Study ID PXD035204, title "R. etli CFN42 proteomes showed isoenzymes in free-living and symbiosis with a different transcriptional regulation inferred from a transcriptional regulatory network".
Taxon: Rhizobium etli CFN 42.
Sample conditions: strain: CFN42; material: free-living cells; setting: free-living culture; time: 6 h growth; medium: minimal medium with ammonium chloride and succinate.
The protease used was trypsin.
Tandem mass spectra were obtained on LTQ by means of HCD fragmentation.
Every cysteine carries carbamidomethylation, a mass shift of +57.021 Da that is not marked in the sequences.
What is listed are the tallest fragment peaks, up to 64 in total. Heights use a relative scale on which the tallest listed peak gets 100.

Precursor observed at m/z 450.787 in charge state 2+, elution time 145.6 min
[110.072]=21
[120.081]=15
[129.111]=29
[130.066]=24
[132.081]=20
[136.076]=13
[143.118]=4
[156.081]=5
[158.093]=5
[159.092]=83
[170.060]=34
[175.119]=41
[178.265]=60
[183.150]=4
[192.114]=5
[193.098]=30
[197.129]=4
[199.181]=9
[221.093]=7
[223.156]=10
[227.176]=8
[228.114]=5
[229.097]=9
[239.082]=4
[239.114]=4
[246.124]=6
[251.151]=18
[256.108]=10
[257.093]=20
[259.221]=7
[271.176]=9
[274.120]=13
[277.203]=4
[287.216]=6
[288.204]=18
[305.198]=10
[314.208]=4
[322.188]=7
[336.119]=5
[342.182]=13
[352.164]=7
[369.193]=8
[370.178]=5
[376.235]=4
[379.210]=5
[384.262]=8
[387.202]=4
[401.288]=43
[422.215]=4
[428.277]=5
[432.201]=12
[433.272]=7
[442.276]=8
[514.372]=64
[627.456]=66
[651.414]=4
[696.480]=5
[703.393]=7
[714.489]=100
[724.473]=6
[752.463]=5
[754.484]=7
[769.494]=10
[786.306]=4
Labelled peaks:
175.119: y1
288.204: y2
401.288: y3
514.372: y4
627.456: y5
714.489: y6
274.120: b2
387.202: b3
158.093: y1-NH3
271.176: y2-NH3
384.262: y3-NH3
696.480: y6-H2O
256.108: b2-H2O
369.193: b3-H2O
246.124: a2
442.276: precursor-NH3^2
199.181: int LI-CO
227.176: int LI
314.208: int SLI
159.092: W immonium
Matches: {"WSLIIIR": "80%", "WSILILR": "15%"}
I/L variants: identical fragment masses.
Measured neutral mass: 899.559 Da